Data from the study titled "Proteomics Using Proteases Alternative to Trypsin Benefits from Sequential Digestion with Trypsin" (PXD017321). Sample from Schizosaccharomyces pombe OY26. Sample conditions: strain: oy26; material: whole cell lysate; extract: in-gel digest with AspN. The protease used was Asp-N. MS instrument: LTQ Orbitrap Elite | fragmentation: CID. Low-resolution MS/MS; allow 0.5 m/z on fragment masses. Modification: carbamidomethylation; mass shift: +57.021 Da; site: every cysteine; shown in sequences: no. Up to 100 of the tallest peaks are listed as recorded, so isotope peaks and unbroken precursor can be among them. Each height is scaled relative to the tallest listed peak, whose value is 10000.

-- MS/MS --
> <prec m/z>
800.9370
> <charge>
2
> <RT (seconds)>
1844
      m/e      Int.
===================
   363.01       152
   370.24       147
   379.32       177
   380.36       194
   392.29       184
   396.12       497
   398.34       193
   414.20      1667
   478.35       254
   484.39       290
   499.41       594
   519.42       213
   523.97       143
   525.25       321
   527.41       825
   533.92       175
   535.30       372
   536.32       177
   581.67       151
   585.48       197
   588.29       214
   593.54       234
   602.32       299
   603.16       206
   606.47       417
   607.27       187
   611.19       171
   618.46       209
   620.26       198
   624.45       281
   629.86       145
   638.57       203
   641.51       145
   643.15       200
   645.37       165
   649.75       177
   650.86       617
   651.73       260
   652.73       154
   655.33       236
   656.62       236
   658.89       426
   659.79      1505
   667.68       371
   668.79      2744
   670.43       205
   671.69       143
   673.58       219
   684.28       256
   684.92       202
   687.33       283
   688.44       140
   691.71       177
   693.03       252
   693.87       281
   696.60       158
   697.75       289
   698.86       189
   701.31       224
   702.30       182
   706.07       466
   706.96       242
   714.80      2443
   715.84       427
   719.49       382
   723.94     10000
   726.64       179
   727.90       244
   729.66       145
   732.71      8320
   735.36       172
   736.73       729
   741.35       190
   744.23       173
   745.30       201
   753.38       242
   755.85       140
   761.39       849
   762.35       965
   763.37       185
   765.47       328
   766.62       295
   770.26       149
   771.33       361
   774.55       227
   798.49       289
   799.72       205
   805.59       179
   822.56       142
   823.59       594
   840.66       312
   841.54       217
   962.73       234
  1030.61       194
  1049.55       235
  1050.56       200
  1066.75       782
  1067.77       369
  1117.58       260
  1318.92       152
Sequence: EVVRSLRPEHNKH
Confidence in the match: 99%
Not ruled out: n/a
Modifications: none | Calculated mass: 1599.8594 Da | Residues whose order the peaks leave open: E1-R4, S5-L6, P8-E9, H10-N11, K12-H13
Peak assignments: 535.30 -> y4+ | 761.39 -> y6+ | 1117.58 -> y9+ | 484.39 -> b4+ | 684.28 -> b6+ | 840.66 -> b7+ | 1066.75 -> b9+ | 659.79 -> b11++ | 823.59 -> b7-NH3+ | 1049.55 -> b9-NH3+ | 536.32 -> y4+ 13C | 841.54 -> b7+ 13C | 1067.77 -> b9+ 13C